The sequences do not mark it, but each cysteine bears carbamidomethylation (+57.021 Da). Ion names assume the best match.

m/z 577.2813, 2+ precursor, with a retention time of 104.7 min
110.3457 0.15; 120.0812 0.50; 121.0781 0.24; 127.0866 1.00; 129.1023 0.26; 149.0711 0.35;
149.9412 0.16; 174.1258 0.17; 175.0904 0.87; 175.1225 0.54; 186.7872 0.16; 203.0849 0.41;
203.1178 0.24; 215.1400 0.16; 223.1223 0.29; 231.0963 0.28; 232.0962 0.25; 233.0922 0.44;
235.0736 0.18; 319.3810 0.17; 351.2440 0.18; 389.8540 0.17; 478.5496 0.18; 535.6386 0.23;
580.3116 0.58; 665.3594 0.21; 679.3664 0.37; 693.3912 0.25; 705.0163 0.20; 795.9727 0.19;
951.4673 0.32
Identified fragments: 120.08: immonium F; 129.10: y1-H2O; 175.09: a2; 203.08: b2; 580.31: y5; 693.39: y6; 951.47: y8
Putative IDs:
1. AMEEIFGQTK (probable)
Mods: none
Elemental formula: C50H80N12O17S
Monoisotopic mass: 1152.5485 Da
Error: -0.4 ppm
Intensity explained: 33%
Bond coverage: 3 of 9

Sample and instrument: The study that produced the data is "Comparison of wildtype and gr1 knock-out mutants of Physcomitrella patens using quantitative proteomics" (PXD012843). The sample comes from Physcomitrium patens. Protease for the digest: trypsin. The instrument was Q Exactive, and the fragmentation method was HCD.